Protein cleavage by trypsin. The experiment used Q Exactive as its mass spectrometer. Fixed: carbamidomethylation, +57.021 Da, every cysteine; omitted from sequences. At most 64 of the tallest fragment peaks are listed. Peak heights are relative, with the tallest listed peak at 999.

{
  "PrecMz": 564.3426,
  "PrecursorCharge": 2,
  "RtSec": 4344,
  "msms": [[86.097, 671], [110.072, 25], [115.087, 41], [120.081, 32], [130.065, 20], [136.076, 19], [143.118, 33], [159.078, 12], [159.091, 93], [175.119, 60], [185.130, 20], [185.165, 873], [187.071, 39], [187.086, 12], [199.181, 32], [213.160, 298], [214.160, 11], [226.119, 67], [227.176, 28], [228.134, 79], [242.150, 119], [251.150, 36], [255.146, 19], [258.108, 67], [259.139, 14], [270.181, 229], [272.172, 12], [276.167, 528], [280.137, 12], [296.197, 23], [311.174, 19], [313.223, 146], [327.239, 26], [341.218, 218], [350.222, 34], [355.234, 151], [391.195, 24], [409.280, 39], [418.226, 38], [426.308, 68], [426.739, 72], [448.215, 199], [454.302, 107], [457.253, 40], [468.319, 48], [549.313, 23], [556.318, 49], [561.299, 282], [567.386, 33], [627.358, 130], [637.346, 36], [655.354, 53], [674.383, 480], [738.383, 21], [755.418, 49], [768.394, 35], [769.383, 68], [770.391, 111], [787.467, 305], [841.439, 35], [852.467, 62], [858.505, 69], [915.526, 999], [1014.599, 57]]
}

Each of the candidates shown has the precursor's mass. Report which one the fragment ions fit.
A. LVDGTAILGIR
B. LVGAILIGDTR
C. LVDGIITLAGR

Best fit: B

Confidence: near certain, 99%
Fragment matches: y1 at 175.119, y2 at 276.167, y3 at 391.195, y4 at 448.215, y5 at 561.299, y6 at 674.383, y7 at 787.467, y8 at 858.505, y9 at 915.526, y10 at 1014.599, b2 at 213.160, b3 at 270.181, b4 at 341.218, b5 at 454.302, b6 at 567.386, y2-NH3 at 259.139, a2 at 185.165, a4 at 313.223, a5 at 426.308, internal AI at 185.130, internal IL-CO at 199.181, internal IL at 227.176, internal VGA at 228.134, internal GAI at 242.150, internal GAIL at 355.234, imm. L/I at 86.097
Probably mixed in: IHVFSAWPQAVANPR (3+), giving b2 at 251.150, y2 at 272.172, y4 at 457.253, y5 at 556.318, y6 at 627.358, b6 at 655.354, y7 at 755.418, b7 at 841.439, y8 at 852.467